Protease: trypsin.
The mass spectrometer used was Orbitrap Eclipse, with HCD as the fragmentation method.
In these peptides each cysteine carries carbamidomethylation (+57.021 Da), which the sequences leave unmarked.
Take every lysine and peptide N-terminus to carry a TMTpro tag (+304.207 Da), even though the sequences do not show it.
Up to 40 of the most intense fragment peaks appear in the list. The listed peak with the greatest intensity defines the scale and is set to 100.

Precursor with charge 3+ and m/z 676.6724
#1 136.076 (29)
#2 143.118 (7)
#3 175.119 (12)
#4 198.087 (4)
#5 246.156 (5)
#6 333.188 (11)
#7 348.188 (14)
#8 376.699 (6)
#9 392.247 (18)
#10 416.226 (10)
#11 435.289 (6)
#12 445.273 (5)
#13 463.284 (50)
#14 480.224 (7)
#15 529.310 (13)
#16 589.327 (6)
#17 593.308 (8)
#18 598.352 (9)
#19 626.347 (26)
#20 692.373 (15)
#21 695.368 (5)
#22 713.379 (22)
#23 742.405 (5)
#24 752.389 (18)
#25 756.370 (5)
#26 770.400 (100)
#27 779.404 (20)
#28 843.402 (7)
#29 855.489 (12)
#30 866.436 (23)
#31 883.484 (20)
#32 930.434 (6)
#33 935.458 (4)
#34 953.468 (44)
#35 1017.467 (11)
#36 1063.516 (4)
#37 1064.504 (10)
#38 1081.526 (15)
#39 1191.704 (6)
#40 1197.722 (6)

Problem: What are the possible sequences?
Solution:
1. SAYSGLQSSSYLM[Oxidation]SAR	99%

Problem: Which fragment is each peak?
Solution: {"y1": 175.119, "y2": 246.156, "y3": 333.188, "y4": 480.224, "y5": 593.308, "y6": 756.370, "y7": 843.402, "y8": 930.434, "y9": 1017.467, "b1": 392.247, "b2": 463.284, "b3": 626.347, "b4": 713.379, "b5": 770.400, "b6": 883.484, "y4-CH4SO": 416.226, "y5-CH4SO": 529.310, "y6-CH4SO": 692.373, "y7-CH4SO": 779.404, "y8-CH4SO": 866.436, "y9-CH4SO": 953.468, "y10-CH4SO": 1081.526, "b2-H2O": 445.273, "b4-H2O": 695.368, "b5-H2O": 752.389, "a2": 435.289, "a3": 598.352, "a5": 742.405, "a6": 855.489, "imm Y": 136.076}

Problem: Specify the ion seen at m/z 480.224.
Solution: Peak at m/z 480.224, assigned y4: the last 4 residues (MSAR), charge 1+.

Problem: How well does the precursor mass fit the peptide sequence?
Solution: Theory gives m/z 676.6724; the error is then 0.0 ppm.

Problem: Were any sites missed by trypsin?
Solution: No site was missed.

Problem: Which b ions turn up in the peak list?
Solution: b1, b2, b3, b4, b5 and b6.